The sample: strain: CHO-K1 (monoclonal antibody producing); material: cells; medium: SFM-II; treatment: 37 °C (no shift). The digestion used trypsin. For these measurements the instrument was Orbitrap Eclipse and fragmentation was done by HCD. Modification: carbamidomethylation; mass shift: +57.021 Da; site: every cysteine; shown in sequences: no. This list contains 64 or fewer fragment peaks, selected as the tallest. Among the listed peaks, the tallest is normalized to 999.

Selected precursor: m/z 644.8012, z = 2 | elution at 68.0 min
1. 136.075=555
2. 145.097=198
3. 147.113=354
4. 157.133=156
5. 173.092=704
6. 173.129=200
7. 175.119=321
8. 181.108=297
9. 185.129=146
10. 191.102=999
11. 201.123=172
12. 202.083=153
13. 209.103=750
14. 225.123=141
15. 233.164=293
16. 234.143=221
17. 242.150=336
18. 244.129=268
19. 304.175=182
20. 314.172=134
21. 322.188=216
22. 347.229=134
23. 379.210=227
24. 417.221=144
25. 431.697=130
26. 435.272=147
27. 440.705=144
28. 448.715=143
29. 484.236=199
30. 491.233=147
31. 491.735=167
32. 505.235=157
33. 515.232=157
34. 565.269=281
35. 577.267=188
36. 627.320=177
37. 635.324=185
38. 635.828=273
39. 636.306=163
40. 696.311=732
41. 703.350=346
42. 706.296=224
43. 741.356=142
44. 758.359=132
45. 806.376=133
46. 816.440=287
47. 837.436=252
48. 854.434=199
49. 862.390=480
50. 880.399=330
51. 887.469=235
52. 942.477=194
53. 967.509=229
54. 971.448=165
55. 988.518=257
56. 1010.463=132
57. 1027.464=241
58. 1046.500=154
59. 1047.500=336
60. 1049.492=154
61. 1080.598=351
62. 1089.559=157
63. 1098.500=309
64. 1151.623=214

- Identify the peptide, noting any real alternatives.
  IQHADMPSFATA
Confidence: high, 99%

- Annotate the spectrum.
  191.10 → y2
696.31 → b6
173.09 → y2-H2O
862.39 → b8-H2O
242.15 → b2
880.40 → b8
1098.50 → b10
565.27 → b5
244.13 → y3-H2O
1027.46 → b9
379.21 → b3
505.24 → b9-H2O++
440.71 → b8++
225.12 → b2-NH3
431.70 → b8-H2O++

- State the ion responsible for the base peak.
  Identity of m/z 191.102: y2 - the last 2 residues (TA), charge 1+.

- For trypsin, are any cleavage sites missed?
  The peptide contains none.

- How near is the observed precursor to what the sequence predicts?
  A theoretical m/z of 644.8032 puts the error at -3.0 ppm.

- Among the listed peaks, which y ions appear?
  y2.